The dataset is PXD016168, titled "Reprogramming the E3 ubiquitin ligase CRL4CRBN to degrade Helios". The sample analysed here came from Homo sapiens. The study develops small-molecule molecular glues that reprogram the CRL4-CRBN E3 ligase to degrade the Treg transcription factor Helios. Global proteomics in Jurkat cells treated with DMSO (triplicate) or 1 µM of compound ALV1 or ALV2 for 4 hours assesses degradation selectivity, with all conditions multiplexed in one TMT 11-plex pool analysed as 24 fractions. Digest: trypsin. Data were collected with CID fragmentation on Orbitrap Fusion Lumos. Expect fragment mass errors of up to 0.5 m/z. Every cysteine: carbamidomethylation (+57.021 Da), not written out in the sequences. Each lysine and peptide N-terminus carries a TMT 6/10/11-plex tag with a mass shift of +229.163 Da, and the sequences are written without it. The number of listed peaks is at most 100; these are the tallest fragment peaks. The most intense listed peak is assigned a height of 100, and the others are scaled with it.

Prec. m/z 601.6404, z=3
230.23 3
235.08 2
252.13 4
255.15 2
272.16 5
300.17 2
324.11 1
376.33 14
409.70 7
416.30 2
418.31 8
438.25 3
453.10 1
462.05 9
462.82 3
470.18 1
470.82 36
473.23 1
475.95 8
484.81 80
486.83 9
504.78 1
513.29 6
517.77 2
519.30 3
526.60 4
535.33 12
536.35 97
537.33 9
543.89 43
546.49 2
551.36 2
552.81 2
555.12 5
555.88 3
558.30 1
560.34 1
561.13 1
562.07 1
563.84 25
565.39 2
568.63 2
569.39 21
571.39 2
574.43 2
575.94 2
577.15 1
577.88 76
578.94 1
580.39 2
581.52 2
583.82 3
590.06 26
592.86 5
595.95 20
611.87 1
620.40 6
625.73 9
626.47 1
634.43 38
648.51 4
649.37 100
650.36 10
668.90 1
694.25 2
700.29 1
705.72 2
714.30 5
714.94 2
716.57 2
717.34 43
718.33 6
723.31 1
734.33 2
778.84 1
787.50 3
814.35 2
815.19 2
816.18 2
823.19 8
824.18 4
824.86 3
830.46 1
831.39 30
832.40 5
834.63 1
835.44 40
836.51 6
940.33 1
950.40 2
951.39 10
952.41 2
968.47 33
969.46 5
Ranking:
* WGEDNHWICK: 0.99
Modified residues: only the fixed ones
Explained intensity: 71%
Backbone bonds with an ion: 6 of 9
From protein: Tubulin--tyrosine ligase-like protein 12 (TTLL12, Q14166)
Protein positions: 410-419
Measured neutral mass: 1801.899 Da
Order taken from the database: W1-D4
Fragment matches: 376.33 = y1, 536.35 = y2, 649.37 = y3, 835.44 = y4, 418.31 = y4^2, 486.83 = y5^2, 543.89 = y6^2, 717.34 = b4, 831.39 = b5, 968.47 = b6, 484.81 = b6^2, 577.88 = b7^2, 634.43 = b8^2, 714.30 = b9^2, 519.30 = y2-17, 951.39 = b6-17, 625.73 = b8-18^2 or b8-17^2, 595.95 = parent-18^3, 537.33 = y2 isotope, 650.36 = y3 isotope, 718.33 = b4 isotope, 832.40 = b5 isotope, 836.51 = y4 isotope, 952.41 = b6-17 isotope, 969.46 = b6 isotope